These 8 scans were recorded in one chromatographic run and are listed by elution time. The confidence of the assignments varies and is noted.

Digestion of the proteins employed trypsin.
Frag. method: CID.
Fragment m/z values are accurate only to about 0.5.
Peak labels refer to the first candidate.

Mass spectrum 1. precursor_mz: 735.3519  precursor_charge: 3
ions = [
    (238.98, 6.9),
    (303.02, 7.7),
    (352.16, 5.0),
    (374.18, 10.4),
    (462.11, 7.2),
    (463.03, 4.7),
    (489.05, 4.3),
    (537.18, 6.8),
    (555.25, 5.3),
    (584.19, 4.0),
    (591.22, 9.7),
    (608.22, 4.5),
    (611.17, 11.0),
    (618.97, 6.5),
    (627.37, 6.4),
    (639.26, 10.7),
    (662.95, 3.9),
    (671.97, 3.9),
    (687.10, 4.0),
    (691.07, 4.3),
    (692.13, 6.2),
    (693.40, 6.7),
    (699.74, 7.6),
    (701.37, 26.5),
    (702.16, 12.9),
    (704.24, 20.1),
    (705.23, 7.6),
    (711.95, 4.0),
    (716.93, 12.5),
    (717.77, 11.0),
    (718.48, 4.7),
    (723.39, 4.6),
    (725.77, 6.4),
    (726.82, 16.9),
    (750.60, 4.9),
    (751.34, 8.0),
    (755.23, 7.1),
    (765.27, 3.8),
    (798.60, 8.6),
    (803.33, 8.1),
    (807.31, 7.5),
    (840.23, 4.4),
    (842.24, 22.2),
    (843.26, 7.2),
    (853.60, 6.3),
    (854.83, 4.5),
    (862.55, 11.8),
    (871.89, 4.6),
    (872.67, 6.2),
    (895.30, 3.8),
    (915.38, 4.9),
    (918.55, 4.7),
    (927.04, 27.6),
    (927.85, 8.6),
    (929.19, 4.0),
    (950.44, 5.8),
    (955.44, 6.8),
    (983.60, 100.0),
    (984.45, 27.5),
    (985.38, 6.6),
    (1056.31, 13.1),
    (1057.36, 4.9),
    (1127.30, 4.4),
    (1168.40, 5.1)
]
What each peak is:
- y4, 462.11
- y5, 591.22
- y6, 704.24
- y7, 803.33
- y8, 950.44
- y15 2+, 862.55
- y16 2+, 927.04
- y17 2+, 983.60
- b2, 238.98
- b3, 352.16
- b6, 765.27
- b10 2+, 584.19
- b12 2+, 701.37
- b14 2+, 807.31
- b15 2+, 871.89
- b16 2+, 915.38
- y14 2+ or b14-H2O 2+, 798.60
- y6 isotope, 705.23
Interpretation: THIEQRPDCSSFVIESAER (99%)

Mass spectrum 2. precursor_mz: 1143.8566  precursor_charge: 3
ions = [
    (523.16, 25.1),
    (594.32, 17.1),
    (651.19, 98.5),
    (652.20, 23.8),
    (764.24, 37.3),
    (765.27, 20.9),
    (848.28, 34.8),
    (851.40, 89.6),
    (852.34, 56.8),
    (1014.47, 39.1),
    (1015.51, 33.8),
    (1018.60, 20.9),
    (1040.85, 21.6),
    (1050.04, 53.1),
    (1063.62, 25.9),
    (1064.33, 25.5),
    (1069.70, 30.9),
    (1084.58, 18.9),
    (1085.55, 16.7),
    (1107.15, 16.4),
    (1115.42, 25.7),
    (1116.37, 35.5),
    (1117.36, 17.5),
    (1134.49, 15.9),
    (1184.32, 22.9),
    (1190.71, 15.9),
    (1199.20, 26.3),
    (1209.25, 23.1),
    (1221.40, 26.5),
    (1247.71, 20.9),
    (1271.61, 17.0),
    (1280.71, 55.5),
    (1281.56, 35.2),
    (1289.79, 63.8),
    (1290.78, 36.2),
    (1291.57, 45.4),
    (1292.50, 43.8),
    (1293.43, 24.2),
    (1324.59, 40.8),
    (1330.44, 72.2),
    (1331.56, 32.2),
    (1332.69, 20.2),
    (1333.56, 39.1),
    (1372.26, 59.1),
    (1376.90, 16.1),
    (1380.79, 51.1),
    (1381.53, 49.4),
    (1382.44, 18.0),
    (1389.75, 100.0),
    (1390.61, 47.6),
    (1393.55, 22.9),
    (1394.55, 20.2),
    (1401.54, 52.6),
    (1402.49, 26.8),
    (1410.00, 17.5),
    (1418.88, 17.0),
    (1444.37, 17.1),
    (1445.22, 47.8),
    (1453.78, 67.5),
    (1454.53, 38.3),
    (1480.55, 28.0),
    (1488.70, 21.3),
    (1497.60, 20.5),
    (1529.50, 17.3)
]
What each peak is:
- y5, 523.16
- y6, 594.32
- y7, 651.19
- y8, 764.24
- y9, 851.40
- y11, 1115.42
- y13, 1330.44
- y14, 1401.54
- y15, 1529.50
- y19 2+, 1018.60
- y24 2+, 1247.71
- y25 2+, 1291.57
- b7, 848.28
- b10, 1134.49
- b11, 1221.40
- b13, 1393.55
- b14, 1480.55
- b19 2+, 1050.04
- b23 2+, 1289.79
- b24 2+, 1333.56
- b25 2+, 1389.75
- b27 2+, 1453.78
- b28 2+, 1497.60
- b10-H2O, 1116.37
- b19-H2O 2+, 1040.85
- b20-H2O 2+, 1084.58
- y10 or b18 2+, 1014.47
- y7 isotope, 652.20
- y8 isotope, 765.27
- y9 isotope, 852.34
- y13 isotope, 1331.56
- b13 isotope, 1394.55
- y14 isotope, 1402.49
Interpretation: RQESEAFSQASATSYQQQASQTYSLGASSSSR via the M+1 peak (80%); else another sequence or form (20%)

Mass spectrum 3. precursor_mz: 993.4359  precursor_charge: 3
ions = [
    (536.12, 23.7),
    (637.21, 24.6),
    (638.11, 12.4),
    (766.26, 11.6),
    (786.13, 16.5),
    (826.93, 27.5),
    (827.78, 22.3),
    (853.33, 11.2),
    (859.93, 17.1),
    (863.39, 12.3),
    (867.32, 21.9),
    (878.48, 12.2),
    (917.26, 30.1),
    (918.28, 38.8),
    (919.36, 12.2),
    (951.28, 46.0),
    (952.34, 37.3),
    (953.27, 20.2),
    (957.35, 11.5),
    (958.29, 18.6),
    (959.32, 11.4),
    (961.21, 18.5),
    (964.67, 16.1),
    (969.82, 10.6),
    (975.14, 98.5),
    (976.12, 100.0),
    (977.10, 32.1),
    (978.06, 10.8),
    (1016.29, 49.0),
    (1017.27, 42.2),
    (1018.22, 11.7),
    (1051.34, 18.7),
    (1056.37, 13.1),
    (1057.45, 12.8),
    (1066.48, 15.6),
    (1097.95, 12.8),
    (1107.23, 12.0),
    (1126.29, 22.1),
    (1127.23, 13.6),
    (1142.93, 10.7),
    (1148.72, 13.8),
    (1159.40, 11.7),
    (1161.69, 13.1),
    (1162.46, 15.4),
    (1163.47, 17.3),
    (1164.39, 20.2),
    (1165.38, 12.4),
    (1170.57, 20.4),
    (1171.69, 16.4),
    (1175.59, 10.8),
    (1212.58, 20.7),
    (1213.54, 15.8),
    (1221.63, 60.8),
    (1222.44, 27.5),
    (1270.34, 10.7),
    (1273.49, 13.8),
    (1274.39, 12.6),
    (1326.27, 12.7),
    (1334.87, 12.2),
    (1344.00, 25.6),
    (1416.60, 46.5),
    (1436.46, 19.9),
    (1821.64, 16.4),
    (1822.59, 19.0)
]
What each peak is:
- y5, 637.21
- y6, 766.26
- y7, 867.32
- y9, 1126.29
- y10, 1273.49
- y11, 1436.46
- y15 2+, 961.21
- y18 2+, 1148.72
- y21 2+, 1344.00
- b16 2+, 1056.37
- b17 2+, 1107.23
- b22 2+, 1416.60
- b17-H2O 2+, 1097.95
- b18-H2O 2+, 1162.46
- y4 or b4, 536.12
- b13 2+ or y20 3+, 853.33
- b14-H2O 2+ or b14-NH3 2+, 918.28
- b19 2+ or y19 2+, 1221.63
- b21 2+ or y21-H2O 2+, 1334.87
- y5 isotope, 638.11
- y9 isotope, 1127.23
- y10 isotope, 1274.39
Interpretation: YQEDFENMKDQ[Deamidated]IYFMQTETPEYK (60%); else YQEDFEN[Deamidated]MKDQIYFMQTETPEYK (10%); else YQEDFENMKDQIYFMQTETPEYK via the M+1 peak (10%); else another sequence or form (20%)

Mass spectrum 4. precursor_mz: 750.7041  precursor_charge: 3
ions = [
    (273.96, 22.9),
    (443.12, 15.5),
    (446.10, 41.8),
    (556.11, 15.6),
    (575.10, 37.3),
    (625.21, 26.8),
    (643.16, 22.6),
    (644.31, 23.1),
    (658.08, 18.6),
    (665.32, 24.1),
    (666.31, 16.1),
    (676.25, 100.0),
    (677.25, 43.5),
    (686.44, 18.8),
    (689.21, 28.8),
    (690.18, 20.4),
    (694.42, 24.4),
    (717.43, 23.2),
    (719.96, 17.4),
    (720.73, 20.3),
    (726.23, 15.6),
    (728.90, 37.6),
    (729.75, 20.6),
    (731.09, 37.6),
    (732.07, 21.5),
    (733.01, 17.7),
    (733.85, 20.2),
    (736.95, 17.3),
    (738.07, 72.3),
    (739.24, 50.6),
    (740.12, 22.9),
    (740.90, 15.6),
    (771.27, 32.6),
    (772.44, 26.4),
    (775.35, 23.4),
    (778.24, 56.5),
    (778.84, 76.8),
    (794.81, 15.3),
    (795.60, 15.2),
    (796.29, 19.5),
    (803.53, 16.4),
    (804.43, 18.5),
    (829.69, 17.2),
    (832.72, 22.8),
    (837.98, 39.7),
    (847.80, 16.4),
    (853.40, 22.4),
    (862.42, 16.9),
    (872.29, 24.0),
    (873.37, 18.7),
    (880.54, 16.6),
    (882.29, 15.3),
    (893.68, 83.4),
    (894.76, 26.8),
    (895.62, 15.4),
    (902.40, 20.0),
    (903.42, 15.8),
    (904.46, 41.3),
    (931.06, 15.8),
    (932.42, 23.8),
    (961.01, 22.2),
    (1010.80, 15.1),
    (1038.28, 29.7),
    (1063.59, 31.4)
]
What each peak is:
- y2, 273.96
- y4, 446.10
- y5, 575.10
- y6, 676.25
- y7, 775.35
- y8, 862.42
- y13 2+, 689.21
- y16 2+, 853.40
- b4, 443.12
- b6, 643.16
- b7, 771.27
- b8, 872.29
- b13 2+, 694.42
- b14 2+, 738.07
- b16 2+, 837.98
- b17 2+, 902.40
- b18 2+, 931.06
- b6-H2O, 625.21
- b14-H2O 2+, 728.90
- b15-H2O 2+, 778.24
- y6 isotope, 677.25
Interpretation: N[Deamidated]DVITVQTPAFAESVTEGDVR via the M+1 peak (70%); else NDVITVQ[Deamidated]TPAFAESVTEGDVR via the M+1 peak (15%)

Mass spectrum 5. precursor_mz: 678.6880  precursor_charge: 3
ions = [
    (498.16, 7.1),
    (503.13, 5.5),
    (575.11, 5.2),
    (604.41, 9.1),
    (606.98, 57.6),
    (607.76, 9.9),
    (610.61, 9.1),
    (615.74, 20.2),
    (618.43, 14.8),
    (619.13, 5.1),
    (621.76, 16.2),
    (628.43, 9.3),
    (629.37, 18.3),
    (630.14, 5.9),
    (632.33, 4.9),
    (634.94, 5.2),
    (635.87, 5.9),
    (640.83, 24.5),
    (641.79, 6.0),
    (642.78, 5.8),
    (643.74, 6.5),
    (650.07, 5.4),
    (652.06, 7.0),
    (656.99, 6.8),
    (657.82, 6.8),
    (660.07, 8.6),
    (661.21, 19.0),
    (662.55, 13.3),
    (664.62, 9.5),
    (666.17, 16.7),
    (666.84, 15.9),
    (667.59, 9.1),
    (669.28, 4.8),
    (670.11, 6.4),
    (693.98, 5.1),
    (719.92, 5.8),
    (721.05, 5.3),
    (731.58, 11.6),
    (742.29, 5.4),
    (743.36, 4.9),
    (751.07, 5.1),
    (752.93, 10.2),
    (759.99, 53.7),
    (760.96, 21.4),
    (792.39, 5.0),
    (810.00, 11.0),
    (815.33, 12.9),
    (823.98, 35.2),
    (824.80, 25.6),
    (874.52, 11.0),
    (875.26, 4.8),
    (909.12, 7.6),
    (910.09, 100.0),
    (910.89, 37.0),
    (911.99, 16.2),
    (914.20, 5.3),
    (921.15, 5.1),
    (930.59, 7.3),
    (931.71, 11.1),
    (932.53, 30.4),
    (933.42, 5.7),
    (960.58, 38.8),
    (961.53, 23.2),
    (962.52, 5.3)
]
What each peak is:
- y5, 629.37
- y6, 742.29
- y11 2+, 618.43
- y13 2+, 731.58
- y14 2+, 759.99
- y15 2+, 823.98
- y16 2+, 874.52
- y18 2+, 960.58
- y18 3+, 640.83
Interpretation: LGN[Deamidated]TQGIISAFSTIMSVHR via the M+1 peak (85%); else another sequence or form (15%)

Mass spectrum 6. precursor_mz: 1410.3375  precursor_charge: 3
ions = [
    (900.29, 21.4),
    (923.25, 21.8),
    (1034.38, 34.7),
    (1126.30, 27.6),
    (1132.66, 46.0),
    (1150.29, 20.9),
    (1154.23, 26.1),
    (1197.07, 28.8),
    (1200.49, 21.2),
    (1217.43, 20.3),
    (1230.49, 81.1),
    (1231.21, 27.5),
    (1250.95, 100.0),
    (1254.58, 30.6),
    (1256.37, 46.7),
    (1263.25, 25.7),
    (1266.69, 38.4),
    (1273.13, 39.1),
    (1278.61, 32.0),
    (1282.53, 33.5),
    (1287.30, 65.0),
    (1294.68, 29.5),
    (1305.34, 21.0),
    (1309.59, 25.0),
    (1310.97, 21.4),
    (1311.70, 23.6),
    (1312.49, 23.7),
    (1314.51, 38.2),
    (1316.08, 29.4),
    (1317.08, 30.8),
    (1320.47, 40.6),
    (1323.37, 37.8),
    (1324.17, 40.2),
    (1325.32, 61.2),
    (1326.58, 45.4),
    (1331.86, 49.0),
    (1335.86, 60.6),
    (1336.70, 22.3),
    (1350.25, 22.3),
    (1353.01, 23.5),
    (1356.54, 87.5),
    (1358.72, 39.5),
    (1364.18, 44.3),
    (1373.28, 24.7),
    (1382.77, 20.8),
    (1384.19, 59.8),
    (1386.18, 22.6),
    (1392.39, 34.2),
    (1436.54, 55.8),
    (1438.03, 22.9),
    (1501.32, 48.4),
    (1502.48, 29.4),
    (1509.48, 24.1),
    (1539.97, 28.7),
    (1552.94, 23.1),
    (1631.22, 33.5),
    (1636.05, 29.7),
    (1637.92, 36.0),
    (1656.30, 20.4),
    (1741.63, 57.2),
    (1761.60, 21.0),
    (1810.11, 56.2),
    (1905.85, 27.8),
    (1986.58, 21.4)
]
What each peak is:
- y9, 1034.38
- y11, 1254.58
- y12, 1325.32
- y14, 1509.48
- y23 2+, 1287.30
- y24 2+, 1353.01
- y26 2+, 1436.54
- y27 2+, 1501.32
- b9, 1126.30
- b11, 1356.54
- b22 2+, 1278.61
- y21-H2O 2+, 1154.23
Interpretation: NPVYEDFNFTEAPMFTQPLVNTYAIAGYNATLNC[Carbamidomethyl]SVR via the M+1 peak (80%); else another sequence or form (20%)

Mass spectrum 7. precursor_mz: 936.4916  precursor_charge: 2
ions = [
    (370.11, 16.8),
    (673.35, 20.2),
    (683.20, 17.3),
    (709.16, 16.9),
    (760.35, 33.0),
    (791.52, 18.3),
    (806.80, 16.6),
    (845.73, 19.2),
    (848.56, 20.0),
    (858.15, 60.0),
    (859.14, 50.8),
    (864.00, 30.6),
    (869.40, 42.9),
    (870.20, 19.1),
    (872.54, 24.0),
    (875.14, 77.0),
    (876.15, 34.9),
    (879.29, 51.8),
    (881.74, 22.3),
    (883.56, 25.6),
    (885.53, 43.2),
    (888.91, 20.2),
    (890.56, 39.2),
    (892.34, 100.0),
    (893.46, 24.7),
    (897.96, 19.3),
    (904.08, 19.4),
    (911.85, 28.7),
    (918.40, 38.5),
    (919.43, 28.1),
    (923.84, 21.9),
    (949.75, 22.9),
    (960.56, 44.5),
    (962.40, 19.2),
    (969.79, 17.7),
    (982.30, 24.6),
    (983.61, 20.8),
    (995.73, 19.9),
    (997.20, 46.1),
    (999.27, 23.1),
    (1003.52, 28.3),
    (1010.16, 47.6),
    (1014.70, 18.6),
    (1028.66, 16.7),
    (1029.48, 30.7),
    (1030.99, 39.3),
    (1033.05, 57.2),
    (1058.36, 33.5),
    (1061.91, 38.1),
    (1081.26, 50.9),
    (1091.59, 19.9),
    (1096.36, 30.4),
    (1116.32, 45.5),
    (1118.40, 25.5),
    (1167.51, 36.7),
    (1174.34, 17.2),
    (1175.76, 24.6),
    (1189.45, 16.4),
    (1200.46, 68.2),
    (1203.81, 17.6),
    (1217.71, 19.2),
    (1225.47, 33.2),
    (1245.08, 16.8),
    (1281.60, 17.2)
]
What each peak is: no assignments
Interpretation: unassigned

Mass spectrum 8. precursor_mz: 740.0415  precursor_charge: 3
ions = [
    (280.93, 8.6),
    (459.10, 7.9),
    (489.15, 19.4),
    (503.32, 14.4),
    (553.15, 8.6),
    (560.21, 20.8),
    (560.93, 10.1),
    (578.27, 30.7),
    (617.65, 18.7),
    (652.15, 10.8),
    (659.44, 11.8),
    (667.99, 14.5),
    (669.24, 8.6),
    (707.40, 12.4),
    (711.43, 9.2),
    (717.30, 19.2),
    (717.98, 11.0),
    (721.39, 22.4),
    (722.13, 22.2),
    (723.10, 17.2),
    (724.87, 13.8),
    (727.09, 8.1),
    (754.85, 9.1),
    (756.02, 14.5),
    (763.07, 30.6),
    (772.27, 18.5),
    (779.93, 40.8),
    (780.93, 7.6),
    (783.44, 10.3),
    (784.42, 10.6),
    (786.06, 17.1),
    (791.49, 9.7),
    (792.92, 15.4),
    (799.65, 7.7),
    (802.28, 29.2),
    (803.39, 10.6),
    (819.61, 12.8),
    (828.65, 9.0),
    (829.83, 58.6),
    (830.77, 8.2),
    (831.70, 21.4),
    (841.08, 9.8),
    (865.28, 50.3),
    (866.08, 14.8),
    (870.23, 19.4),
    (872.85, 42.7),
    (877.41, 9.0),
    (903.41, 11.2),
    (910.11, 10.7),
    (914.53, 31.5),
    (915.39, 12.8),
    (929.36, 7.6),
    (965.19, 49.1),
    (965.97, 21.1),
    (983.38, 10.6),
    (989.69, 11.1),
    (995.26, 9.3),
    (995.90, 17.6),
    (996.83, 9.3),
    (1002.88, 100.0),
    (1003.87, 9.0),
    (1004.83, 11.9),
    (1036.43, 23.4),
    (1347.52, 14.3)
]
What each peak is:
- y5, 553.15
- y6, 652.15
- y7, 799.65
- y8, 870.23
- y9, 983.38
- y17 2+, 872.85
- y18 2+, 929.36
- y19 2+, 1002.88
- b9, 989.69
- b13, 1347.52
- b15 2+, 783.44
Interpretation: NVFLSPMSISSALAM[Oxidation]VFMGAK via the M+1 peak (98%)